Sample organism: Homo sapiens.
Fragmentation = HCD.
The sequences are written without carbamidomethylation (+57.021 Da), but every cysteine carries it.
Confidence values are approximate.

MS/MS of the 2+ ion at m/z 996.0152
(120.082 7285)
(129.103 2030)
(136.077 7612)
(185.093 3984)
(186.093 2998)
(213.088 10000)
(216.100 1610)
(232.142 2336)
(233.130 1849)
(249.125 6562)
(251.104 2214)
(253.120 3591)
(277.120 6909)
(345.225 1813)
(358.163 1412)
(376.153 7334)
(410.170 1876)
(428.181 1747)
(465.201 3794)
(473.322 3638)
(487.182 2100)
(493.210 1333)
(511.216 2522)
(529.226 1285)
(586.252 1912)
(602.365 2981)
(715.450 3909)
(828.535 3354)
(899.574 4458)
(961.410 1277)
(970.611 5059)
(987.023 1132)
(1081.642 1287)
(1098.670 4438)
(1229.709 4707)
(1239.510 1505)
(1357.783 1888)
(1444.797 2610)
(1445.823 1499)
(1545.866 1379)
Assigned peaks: 473.322 y5, 602.365 y6, 715.450 y7, 828.535 y8, 899.574 y9, 970.611 y10, 1098.670 y11, 1229.709 y12, 1357.783 y13, 1444.797 y14, 1545.866 y15, 1081.642 y11-NH3, 213.088 b2-H2O, 428.181 b4-H2O, 987.023 precursor-H2O++
Candidates:
  ETNTTSQMQAALLEKLVGG [probable, 90%]
Modified residues: none
Formula: C83H143N23O31S
Share of listed intensity explained: 40%
Bonds covered: 11 of 18
Protein match: EMILIN-1 (EMILIN1, Q9Y6C2)
Protein positions: 764-782
Protein's organism: Homo sapiens
Precursor neutral mass: 1990.016 Da
Residues the ladder does not order: E1-T4, K15-G19